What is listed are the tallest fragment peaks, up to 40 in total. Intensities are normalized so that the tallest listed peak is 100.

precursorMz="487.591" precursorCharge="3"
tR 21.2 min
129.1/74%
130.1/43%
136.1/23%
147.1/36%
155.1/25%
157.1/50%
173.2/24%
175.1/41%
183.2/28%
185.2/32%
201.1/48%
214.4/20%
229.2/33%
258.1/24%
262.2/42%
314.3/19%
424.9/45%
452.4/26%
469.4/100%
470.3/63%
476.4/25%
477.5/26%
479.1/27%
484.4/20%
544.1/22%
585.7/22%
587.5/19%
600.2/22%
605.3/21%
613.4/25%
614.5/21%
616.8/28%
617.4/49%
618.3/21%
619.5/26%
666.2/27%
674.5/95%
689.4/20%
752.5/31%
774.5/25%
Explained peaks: 147.1 y1; 201.1 a2; 229.2 b2; 262.2 y2; 314.3 a3; 424.9 y7^2; 476.4 y4; 484.4 b8-18^2; 544.1 b9^2; 587.5 y5-18; 605.3 y5; 613.4 b5; 616.8 y10^2; 674.5 y11^2
Shortlist:
1. LDLRDDKETIDK, probability 99%
Formula: C61H105N17O24 | Calculated monoisotopic mass: 1459.7518 Da | Share of listed intensity explained: 35% | Observed mass: 1459.751 Da | Order taken from the database: L3-D5, D6-K7

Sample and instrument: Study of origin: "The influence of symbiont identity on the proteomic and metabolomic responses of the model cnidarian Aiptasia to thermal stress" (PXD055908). Sample: Exaiptasia diaphana. Host fraction separated from symbionts by centrifugation, freeze-dried; proteins from metabolite-extraction pellet by filter-aided prep (SDC, reduction, alkylation, trypsin), C18 desalting; nanoLC C18 gradient, Orbitrap Fusion Lumos DDA top-20 HCD, ion-trap MS2. Recorded for this sample: material: host tissue fraction (symbionts removed). Protein digestion was performed with trypsin. The spectra come from Orbitrap Fusion Lumos, and fragmentation was by HCD. The fragment scans are low resolution (about ±0.5 m/z).